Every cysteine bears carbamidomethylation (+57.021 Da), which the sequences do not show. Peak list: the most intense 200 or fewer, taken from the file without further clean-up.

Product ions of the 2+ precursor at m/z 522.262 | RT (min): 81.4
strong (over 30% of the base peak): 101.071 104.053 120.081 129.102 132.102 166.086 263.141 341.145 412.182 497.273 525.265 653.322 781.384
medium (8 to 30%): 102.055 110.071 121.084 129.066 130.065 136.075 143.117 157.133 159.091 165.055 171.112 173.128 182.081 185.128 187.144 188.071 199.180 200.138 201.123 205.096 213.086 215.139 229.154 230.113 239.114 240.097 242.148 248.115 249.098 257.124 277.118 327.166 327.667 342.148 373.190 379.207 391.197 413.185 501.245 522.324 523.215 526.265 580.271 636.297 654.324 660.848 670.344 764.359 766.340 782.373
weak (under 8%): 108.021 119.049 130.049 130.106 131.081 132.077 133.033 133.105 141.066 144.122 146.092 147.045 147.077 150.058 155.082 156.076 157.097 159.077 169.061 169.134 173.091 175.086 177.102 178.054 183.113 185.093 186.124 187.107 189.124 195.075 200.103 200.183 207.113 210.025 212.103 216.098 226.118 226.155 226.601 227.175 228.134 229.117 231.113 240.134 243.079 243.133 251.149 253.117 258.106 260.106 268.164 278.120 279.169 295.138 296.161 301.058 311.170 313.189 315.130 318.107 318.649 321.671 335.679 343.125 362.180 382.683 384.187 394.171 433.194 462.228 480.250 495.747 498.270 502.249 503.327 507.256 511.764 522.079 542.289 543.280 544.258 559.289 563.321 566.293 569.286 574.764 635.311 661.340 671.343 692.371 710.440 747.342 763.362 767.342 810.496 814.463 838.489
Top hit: PDQALQQML
Probability: 99%
Elemental formula: C44H74N12O15S | Calculated mass: 1042.5117 Da | Cleavages seen: 7 of 8 | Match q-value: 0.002 | From protein: E3 ubiquitin-protein ligase MARCHF5 (MARCHF5, Q9NX47) | Protein's organism: Homo sapiens | Measured neutral mass: 1042.509 Da | Stretches of unproven order: P1-D2
Fragment matches:
mz,ion
104.05,immonium M
132.10,y1
412.18,b4
101.07,immonium Q
525.27,b5
263.14,y2
341.15,b3
497.27,a5
653.32,b6
781.38,b7
373.19,y3-H2O
526.27,b5 isotope
213.09,b2
501.25,y4-H2O
764.36,b7-NH3
654.32,b6 isotope
391.20,y3
413.19,b4 isotope
636.30,b6-NH3
342.15,b3 isotope
384.19,a4
185.09,a2
195.08,b2-H2O
394.17,b4-H2O
635.31,b6-H2O
507.26,b5-H2O
315.13,internal DQA
502.25,y4-H2O isotope
313.19,internal QAL
133.11,y1 isotope

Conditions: The sample is from Homo sapiens. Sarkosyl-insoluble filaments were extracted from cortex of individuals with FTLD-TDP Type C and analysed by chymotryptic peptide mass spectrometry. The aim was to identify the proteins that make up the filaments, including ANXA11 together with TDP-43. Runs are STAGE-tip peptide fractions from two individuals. Proteins were proteolysed with chymotrypsin. Tandem mass spectra were obtained on Q Exactive Plus by means of HCD fragmentation.